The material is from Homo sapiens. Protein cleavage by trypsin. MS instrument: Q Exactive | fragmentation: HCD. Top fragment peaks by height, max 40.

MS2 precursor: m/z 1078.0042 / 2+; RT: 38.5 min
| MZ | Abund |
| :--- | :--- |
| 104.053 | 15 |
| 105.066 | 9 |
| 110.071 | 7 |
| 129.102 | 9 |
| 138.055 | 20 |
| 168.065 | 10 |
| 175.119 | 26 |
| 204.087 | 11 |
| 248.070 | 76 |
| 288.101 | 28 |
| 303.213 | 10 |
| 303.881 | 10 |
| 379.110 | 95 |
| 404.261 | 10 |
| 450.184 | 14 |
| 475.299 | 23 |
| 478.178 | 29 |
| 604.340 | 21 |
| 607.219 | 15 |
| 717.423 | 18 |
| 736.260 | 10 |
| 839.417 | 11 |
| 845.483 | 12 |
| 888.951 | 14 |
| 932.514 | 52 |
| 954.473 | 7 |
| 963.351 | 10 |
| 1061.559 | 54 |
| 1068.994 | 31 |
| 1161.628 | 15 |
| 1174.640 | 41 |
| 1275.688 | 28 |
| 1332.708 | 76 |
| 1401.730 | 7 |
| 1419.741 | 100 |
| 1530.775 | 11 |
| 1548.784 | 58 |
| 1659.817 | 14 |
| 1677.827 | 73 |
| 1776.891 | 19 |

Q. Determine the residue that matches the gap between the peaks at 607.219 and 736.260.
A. gap=129.041; residue=glutamate (E); residue mass=129.043

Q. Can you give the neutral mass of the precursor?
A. It is 2153.994 Da, since (m/z − 1.00728) × 2 gives that value.

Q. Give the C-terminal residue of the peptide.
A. R, that is, arginine.

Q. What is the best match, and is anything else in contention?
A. SC[+57.0215]MVEESGTLESQLEATKR - confident, 99%

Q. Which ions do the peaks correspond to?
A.
ion	m/z
y13	1419.741
b3	379.110
b2	248.070
y12	1332.708
y15	1677.827
y14	1548.784
y9	1061.559
y8	932.514
y10	1174.640
prec-H2O²⁺	1068.994
b4	478.178
y11	1275.688
y1	175.119
y4	475.299
y5	604.340
y16	1776.891
y6	717.423
Imm-M	104.053
b5	607.219
a4	450.184
y16²⁺	888.951
y15-H2O	1659.817
y7	845.483
y14-H2O	1530.775
y15²⁺	839.417
y2	303.213
b6	736.260
y3	404.261
b9-H2O	963.351
y13-H2O	1401.730
y17²⁺	954.473

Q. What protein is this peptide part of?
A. Spectrin alpha chain, non-erythrocytic 1 (SPTAN1, Q13813), residues 2232 to 2250.